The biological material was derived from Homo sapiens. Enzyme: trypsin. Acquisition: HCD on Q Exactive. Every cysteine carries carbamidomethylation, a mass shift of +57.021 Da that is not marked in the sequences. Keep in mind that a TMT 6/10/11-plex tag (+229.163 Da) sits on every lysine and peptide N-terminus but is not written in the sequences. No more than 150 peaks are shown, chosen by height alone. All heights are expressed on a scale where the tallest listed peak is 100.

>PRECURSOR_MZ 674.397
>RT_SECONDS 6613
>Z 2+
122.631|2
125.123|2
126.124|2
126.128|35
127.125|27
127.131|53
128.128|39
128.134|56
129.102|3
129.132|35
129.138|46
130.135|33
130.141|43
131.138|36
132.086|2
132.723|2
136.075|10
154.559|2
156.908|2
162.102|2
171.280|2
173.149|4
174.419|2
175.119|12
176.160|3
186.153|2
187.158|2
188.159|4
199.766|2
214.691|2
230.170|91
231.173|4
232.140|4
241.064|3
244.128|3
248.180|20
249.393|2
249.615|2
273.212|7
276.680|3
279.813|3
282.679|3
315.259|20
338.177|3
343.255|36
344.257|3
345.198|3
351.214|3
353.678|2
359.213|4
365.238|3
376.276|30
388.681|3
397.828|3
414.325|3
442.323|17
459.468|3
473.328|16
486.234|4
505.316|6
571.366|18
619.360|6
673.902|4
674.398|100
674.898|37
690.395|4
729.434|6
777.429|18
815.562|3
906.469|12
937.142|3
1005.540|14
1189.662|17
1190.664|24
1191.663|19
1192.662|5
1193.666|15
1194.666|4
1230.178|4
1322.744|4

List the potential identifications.
LVESANEK (prob. 99%)

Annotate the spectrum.
tag reporter = 126.12, tag reporter = 126.13, tag reporter = 127.13, tag reporter = 127.13, tag reporter = 128.13, tag reporter = 128.13, tag reporter = 129.13, tag reporter = 129.14, tag reporter = 130.14, tag reporter = 130.14, tag reporter = 131.14, cleaved tag = 230.17, cleaved tag iso1 = 231.17, a(1) = 315.26, b(1) = 343.26, b(1) iso1 = 344.26, y(1) = 376.28, a(2) = 414.33, b(2) = 442.32, y(2) = 505.32, b(3) = 571.37, y(3) = 619.36, prec++ = 674.40, prec++ iso1 = 674.90, y(4) = 690.40, b(5) = 729.43, y(5) = 777.43, y(6) = 906.47, y(7) = 1005.54